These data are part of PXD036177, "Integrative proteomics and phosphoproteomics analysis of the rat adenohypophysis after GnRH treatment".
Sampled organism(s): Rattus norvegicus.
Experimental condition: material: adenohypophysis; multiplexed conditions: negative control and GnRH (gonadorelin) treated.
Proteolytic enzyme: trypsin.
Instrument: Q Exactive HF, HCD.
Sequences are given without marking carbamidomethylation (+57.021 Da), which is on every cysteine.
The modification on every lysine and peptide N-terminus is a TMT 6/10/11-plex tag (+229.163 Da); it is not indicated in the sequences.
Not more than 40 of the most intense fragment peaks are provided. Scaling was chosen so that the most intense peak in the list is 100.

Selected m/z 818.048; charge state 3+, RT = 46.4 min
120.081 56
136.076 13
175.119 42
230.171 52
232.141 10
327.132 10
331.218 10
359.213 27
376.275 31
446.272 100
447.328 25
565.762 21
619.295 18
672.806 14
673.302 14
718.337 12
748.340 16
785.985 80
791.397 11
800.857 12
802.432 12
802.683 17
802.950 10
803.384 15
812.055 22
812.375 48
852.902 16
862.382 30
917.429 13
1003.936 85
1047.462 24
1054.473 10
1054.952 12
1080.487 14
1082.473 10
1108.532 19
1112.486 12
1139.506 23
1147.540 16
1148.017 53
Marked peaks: 175.12: y1; 232.14: y2; 446.27: y4; 1108.53: y10; 852.90: y15++; 917.43: y16++; 1047.46: y18++; 359.21: b1; 619.30: b3; 748.34: b4; 862.38: b5; 1080.49: b7; 331.22: a1; 812.38: p-NH3+++; 120.08: Imm-F; 136.08: Imm-Y; 230.17: whole tag
Best candidate: EMEENFALEAANYQDTIGR plus a sodium ion in place of a proton (+21.982 Da), site not determined (90%)
Measured neutral mass: 2451.122 Da